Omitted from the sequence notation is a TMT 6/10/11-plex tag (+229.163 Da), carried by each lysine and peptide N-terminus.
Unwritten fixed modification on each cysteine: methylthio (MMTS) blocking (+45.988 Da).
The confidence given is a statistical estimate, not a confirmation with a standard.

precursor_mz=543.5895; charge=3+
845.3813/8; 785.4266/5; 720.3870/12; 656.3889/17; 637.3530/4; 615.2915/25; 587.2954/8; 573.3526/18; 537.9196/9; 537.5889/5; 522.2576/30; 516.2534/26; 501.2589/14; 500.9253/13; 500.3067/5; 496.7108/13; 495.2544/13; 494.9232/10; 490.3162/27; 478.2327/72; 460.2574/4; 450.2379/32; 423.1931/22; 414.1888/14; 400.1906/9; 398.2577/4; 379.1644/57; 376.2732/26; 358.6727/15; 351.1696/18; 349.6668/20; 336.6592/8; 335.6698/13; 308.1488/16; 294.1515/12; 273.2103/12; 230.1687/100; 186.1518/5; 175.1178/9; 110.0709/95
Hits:
- CVHTEM(+15.99)M(+15.99)NK (high)
Molecular formula: C60[13C]8H115N15[15N]2O20S4 | Precursor mass error: -7.9 ppm | Cleavages seen: 8 of 8 | Residues the ladder does not order: none
Fragment annotation:
y1: 376.2732
y2: 490.3162
y3: 637.3530
b1: 379.1644
b2: 478.2327
b3: 615.2915
b3^2+: 308.1488
b4^2+: 358.6727
b5: 845.3813
b5^2+: 423.1931
b6^2+: 496.7108
y3-CH4SO: 573.3526
y4-CH4SO: 720.3870
b4-H2O^2+: 349.6668
b5-H2O^2+: 414.1888
a1: 351.1696
a2: 450.2379
a3: 587.2954
precursor-CH4SO^3+: 522.2576
precursor-H2O^3+: 537.5889
precursor-NH3^3+: 537.9196
Imm-H: 110.0709
tag ion: 230.1687

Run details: The study covers Mus musculus and Rattus norvegicus. The peptides result from digestion with trypsin. The spectra were recorded on Q Exactive HF.